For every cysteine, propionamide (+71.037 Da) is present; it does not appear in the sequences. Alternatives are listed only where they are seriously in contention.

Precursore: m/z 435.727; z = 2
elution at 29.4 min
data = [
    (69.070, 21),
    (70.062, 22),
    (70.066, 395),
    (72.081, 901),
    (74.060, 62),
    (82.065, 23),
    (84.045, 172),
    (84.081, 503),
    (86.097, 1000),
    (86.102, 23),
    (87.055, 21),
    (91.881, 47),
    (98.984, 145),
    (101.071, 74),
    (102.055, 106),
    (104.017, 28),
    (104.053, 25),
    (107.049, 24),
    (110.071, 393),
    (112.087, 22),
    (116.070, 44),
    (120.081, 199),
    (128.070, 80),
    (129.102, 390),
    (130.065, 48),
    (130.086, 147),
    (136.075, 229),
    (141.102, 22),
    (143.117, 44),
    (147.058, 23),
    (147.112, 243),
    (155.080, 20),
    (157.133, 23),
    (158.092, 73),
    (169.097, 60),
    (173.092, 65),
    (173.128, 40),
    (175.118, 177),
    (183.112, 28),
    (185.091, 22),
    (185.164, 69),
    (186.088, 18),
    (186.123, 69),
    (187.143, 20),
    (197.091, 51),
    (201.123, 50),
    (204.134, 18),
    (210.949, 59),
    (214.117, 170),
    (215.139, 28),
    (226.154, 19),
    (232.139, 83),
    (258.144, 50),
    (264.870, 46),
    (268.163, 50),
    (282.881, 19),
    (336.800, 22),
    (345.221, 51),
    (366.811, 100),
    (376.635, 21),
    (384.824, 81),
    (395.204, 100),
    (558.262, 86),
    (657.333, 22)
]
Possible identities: {"VNVYYGR": "99%"}
Backbone bonds with an ion: 5 of 6; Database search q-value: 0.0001; Organism: Homo sapiens
Fragment annotation: imm(V) 72.08, imm(N) 87.06, imm(R-NH3) 112.09, imm(Y) 136.08, y1-NH3 158.09, y1 175.12, a2 186.12, b2-NH3 197.09, b2 214.12, y2 232.14, y3 395.20, y4 558.26, y5 657.33

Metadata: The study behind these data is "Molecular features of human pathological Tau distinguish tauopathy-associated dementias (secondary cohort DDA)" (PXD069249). Organism of origin: Homo sapiens. Experimental condition: material: brain tissue, Brodmann area 39; extract: sarkosyl-insoluble fraction; clinical group: corticobasal degeneration. Proteolysis was carried out with trypsin. The peptide ions were fragmented by HCD; the mass spectrometer was Q Exactive HF.